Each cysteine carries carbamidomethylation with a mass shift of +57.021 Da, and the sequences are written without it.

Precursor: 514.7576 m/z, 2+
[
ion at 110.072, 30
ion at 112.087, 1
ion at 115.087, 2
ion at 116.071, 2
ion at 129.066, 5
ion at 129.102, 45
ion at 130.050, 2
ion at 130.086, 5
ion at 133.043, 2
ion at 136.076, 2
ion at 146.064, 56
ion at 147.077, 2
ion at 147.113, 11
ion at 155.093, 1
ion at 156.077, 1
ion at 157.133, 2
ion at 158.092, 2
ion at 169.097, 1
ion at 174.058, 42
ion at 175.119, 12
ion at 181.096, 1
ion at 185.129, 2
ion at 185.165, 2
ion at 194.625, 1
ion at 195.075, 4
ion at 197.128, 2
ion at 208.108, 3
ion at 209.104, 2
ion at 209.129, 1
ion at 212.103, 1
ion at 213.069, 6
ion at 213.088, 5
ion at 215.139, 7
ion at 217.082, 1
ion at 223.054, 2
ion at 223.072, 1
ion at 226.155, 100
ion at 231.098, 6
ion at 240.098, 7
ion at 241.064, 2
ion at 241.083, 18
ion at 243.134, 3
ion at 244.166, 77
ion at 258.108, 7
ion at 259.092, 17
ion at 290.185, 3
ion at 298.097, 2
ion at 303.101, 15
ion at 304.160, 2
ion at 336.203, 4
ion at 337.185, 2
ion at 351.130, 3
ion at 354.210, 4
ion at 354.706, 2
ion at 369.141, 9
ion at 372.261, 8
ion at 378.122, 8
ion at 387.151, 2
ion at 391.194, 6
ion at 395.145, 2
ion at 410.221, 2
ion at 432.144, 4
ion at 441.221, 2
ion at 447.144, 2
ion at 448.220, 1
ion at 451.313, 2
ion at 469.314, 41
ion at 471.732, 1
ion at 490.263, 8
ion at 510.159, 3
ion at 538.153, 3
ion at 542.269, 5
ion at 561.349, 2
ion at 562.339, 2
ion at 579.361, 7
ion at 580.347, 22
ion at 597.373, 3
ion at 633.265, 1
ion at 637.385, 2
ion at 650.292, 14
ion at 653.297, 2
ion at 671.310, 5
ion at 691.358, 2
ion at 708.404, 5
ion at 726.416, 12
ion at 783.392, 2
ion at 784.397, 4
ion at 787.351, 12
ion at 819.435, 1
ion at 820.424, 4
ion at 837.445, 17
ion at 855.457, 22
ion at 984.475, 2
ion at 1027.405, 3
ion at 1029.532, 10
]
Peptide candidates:
* [Acetyl]-MEEQPKPK	99%
PTMs: acetylation on the N-terminus; Error: -0.2 ppm; Bonds covered: 7 of 7; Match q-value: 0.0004; Observed mass: 1027.501 Da
Ions assigned: 129.102 -> y1-18, 130.086 -> y1-17, 146.064 -> a1, 147.113 -> y1, 174.058 -> b1, 226.155 -> y2-18, 231.098 -> internal EE-28, 240.098 -> internal EQ-18, 241.083 -> internal EE-18, 244.166 -> y2, 258.108 -> internal EQ, 259.092 -> internal EE, 303.101 -> b2, 354.706 -> y6-18^2, 369.141 -> internal EEQ-18, 372.261 -> y3, 387.151 -> internal EEQ, 432.144 -> b3, 469.314 -> y4, 580.347 -> y5-17, 597.373 -> y5, 708.404 -> y6-18, 726.416 -> y6, 837.445 -> y7-18, 855.457 -> y7

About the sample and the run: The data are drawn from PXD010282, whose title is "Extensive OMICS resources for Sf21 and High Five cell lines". Organisms in this study: Spodoptera frugiperda and Trichoplusia ni. Proteogenomic resource study building genome assemblies and gene predictions for the insect cell lines Sf21 (Spodoptera frugiperda) and High Five (Trichoplusia ni). Deep proteomes of each cell line were acquired to validate predicted genes; there is no experimental treatment. Experimental condition: strain: Sf21; material: cells; extract: tryptic peptides, high pH reversed-phase prefractionated; method: MaxQuant Andromeda peak list, HCD FTMS. Digest: trypsin. Fragments with a clear isotope pattern were recalculated as singly charged ions.